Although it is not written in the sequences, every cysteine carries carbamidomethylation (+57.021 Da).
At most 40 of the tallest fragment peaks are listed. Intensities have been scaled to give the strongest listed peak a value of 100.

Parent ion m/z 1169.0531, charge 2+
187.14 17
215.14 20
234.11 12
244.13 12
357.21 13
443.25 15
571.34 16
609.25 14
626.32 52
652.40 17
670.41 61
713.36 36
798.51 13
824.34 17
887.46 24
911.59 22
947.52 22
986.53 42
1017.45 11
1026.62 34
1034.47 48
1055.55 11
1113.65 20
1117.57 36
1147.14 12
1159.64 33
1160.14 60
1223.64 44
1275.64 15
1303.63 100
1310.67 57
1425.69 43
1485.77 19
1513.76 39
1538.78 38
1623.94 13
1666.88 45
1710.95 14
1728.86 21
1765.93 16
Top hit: TLNDRSSIVMGEPISQSSSNSQ - 0.90
Modified residues: none | Chemical formula: C93H157N29O39S | Calculated mass: 2336.0914 Da | Mass error: +0.1 ppm | Explained intensity: 38% | Bond coverage: 8 of 21 | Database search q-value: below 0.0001 | Protein: Polyribonucleotide nucleotidyltransferase 1, mitochondrial (PNPT1, Q8TCS8) | Residues the ladder does not order: T1-L2, N3-I8, G11-E12, P13-I14, S15-Q16, S17-N20, S21-Q22
Labelled peaks: 187.14 -> a2, 215.14 -> b2, 234.11 -> y2, 609.25 -> y6, 824.34 -> y8, 887.46 -> b8, 986.53 -> b9, 1017.45 -> y10-NH3, 1034.47 -> y10, 1117.57 -> b10, 1275.64 -> a12, 1303.63 -> b12, 1485.77 -> a14, 1513.76 -> b14, 1728.86 -> b16
Probably mixed in: TILDKVKLDSPAGTALSPSGHTK [z=2] - 443.25 -> b4, 571.34 -> b5, 626.32 -> y6, 670.41 -> b6, 713.36 -> y7, 798.51 -> b7, 911.59 -> b8, 1026.62 -> b9, 1055.55 -> y11, 1113.65 -> b10, 1223.64 -> y13, 1310.67 -> y14, 1425.69 -> y15, 1538.78 -> y16, 1623.94 -> b16, 1666.88 -> y17, 1710.95 -> b17, 1765.93 -> y18

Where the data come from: The study's record names Homo sapiens and Mus musculus. Enzyme: trypsin. The instrument was Q Exactive.